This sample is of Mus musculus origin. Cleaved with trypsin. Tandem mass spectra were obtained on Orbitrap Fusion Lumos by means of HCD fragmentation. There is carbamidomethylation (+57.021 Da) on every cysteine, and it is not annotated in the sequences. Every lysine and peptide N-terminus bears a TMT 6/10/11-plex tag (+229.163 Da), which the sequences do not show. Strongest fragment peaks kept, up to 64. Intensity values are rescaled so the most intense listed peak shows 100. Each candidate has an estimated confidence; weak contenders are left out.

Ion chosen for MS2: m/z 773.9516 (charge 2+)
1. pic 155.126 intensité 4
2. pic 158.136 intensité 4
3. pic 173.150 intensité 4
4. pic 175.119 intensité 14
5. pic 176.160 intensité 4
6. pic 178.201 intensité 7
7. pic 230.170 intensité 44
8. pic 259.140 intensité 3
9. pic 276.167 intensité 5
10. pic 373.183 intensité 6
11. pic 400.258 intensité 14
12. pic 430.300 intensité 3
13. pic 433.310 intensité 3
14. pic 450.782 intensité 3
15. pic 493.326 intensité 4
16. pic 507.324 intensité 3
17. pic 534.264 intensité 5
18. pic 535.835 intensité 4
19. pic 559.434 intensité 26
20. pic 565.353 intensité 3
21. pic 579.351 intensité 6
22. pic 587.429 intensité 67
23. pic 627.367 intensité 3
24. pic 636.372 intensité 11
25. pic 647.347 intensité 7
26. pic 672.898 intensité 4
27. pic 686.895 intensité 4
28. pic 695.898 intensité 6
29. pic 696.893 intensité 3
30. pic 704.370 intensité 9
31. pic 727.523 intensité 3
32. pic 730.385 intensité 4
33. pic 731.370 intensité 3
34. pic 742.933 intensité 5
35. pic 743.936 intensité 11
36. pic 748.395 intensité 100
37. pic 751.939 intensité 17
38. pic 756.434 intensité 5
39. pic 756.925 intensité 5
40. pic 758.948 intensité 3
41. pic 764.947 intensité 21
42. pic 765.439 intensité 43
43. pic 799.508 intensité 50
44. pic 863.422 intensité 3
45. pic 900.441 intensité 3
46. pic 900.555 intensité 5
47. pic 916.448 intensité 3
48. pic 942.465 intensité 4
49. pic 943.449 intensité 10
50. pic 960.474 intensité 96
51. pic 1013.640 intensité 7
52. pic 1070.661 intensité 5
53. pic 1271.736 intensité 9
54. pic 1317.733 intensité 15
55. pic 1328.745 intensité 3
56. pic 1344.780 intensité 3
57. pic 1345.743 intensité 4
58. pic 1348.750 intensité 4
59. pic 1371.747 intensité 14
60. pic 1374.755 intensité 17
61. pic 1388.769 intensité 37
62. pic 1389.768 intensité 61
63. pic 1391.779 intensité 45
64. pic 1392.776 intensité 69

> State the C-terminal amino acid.
Arginine [R].

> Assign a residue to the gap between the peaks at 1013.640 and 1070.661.
Delta = 57.021; match: glycine (G) (residue mass 57.021).

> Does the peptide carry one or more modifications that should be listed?
No, there is none to report.

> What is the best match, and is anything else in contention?
KPDTLGSNTR
Probability: 99%

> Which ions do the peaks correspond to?
y_1 (175.12), intact tag (230.17), y_2-NH3 (259.14), y_2 (276.17), y_3-NH3 (373.18), b_5^2 (507.32), y_5 (534.26), b_6^2 (535.84), a_1 (559.43), b_7^2 (579.35), b_1 (587.43), b_8-H2O^2 (627.37), b_8^2 (636.37), y_6 (647.35), b_9^2 (686.90), y_7-H2O (730.39), y_7-NH3 (731.37), y_7 (748.40), precursor-H2O^2 (764.95), precursor-NH3^2 (765.44), b_3 (799.51), y_8 (863.42), b_4 (900.56), y_9-H2O (942.47), y_9-NH3 (943.45), y_9 (960.47), b_5 (1013.64), b_6 (1070.66), b_8 (1271.74)